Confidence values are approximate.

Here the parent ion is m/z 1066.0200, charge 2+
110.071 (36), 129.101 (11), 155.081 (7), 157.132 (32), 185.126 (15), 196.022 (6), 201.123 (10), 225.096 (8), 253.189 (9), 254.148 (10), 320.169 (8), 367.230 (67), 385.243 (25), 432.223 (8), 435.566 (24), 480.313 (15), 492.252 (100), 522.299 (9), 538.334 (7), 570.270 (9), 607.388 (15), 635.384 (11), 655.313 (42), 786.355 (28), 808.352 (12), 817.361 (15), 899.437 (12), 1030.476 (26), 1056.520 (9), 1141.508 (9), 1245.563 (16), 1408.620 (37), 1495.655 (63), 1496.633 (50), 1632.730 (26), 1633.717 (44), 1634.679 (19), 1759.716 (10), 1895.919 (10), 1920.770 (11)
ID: ALISIHSYSQMLMYPYGR isolated at M+1
Assignment confidence: probable
Formula: C97H148N24O26S2 | Explained intensity: 70%
Annotation: [(492.252, "y4"), (655.313, "y5"), (786.355, "y6"), (899.437, "y7"), (1030.476, "y8"), (1245.563, "y10"), (1408.620, "y11"), (1495.655, "y12"), (1632.730, "y13"), (185.126, "b2"), (385.243, "b4"), (635.384, "b6"), (1141.508, "y9-NH3"), (808.352, "y13-NH3++"), (367.230, "b4-H2O"), (480.313, "b5-H2O"), (157.132, "a2"), (607.388, "a6"), (1056.520, "prec-H2O++"), (201.123, "int. IS"), (225.096, "int. HS"), (110.071, "imm H")]

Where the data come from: Sample source (organism): Homo sapiens. Digest: trypsin. Dissociation method: HCD.